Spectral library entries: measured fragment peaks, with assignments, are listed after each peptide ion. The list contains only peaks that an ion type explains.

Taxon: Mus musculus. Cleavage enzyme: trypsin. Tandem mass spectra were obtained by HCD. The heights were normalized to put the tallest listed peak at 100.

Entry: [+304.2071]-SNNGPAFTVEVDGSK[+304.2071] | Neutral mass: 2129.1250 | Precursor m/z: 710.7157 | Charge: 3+
(120.0807 72) "F immonium"
(173.1284 18) "int. TV-CO"
(201.1232 29) "int. TV"
(229.1182 17) "int. VE"
(451.3202 62) "y1"
(506.2901 13) "b2"
(538.3516 39) "y2"
(595.3734 100) "y3"
(620.3327 29) "b3"
(677.3535 91) "b4"
(692.3888 12) "y4-H2O"
(809.4688 43) "y5"
(828.4167 27) "b6-NH3"
(845.4440 96) "b6"
(920.5018 18) "y6-H2O"
(938.5115 47) "y6"
(964.5139 12) "a7"
(992.5122 34) "b7"
(1075.5460 23) "b8-H2O"
(1093.5558 17) "b8"
(1321.6714 14) "b10"
P(correct): 0.99

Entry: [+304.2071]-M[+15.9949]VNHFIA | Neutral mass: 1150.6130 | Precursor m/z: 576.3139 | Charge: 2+
(120.0808 27) "F immonium"
(233.1650 10) "int. FI-CO"
(257.1396 4) "int. HF-CO"
(261.1601 6) "int. FI"
(285.1347 4) "int. HF"
(393.2003 6) "b4-NH3(2+)"
(401.7140 100) "b4(2+)"
(452.2497 7) "b1"
(466.7347 7) "b5-NH3(2+)"
(475.2487 52) "b5(2+)"
(487.2668 3) "y4"
(531.7907 13) "b6(2+)"
(544.3140 7) "precursor-CH4SO(2+)"
(551.3183 6) "b2"
(601.3632 24) "b3-CH4SO"
(665.3614 39) "b3"
(738.4223 9) "b4-CH4SO"
(785.3938 3) "b4-NH3"
(802.4201 18) "b4"
P(correct): 0.99

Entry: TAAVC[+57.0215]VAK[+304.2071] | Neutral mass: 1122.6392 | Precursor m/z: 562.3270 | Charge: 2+
(143.1179 8) "int. AV-CO"
(145.0971 14) "a2"
(171.1129 3) "int. AV"
(173.0921 31) "b2"
(226.1189 2) "b3-H2O"
(232.1115 15) "int. VC[+57.0215]-CO"
(244.1291 60) "b3"
(260.1064 16) "int. VC[+57.0215]"
(315.2027 11) "a4"
(325.1873 2) "b4-H2O"
(331.1435 10) "int. AVC[+57.0215]"
(343.1975 10) "b4"
(359.1748 2) "int. VC[+57.0215]V"
(391.2320 6) "y4(2+)"
(451.3203 35) "y1"
(475.2334 3) "a5"
(485.2182 4) "b5-H2O"
(503.2286 6) "b5"
(522.3570 100) "y2"
(584.2863 2) "b6-H2O"
(621.4256 50) "y3"
(763.4453 2) "y4-H2O"
(764.4311 4) "y4-NH3"
(781.4561 77) "y4"
(880.5245 9) "y5"
(951.5601 3) "y6"
P(correct): 0.99

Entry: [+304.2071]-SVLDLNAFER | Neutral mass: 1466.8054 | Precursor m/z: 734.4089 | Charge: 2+
(120.0807 11) "F immonium"
(158.0926 6) "y1-NH3"
(175.1189 36) "y1"
(228.1349 6) "int. LN"
(287.1357 6) "y2-NH3"
(392.2467 14) "b1"
(434.2038 6) "y3-NH3"
(491.3163 9) "b2"
(505.2409 4) "y4-NH3"
(522.2678 5) "y4"
(604.3993 11) "b3"
(619.2839 5) "y5-NH3"
(636.3107 4) "y5"
(719.4271 59) "b4"
(725.4066 9) "precursor-H2O(2+)"
(725.8984 6) "precursor-NH3(2+)"
(749.3930 100) "y6"
(832.5104 12) "b5"
(864.4214 7) "y7"
(946.5533 11) "b6"
(977.5067 12) "y8"
(1017.5925 13) "b7"
(1076.5739 9) "y9"
(1164.6608 4) "b8"
(1293.7039 8) "b9"
P(correct): 0.99

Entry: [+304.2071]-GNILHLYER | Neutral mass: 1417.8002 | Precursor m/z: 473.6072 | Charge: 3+
(136.0757 6) "Y immonium"
(175.1190 25) "y1"
(223.1554 9) "int. LH-CO"
(251.1504 14) "int. LH"
(287.1351 3) "y2-NH3"
(304.1617 3) "y2"
(305.2144 5) "cleaved tag"
(359.1877 35) "y5(2+)"
(362.2355 5) "b1"
(420.2568 14) "b5(2+)"
(448.2838 4) "a2"
(467.2252 36) "y3"
(476.2793 74) "b2"
(476.7989 4) "b6(2+)"
(561.3685 23) "a3"
(580.3090 73) "y4"
(589.3635 84) "b3"
(674.4527 6) "a4"
(700.3399 4) "y5-NH3"
(702.4474 58) "b4"
(717.3676 100) "y5"
(830.4515 25) "y6"
(943.5375 3) "y7"
P(correct): 0.99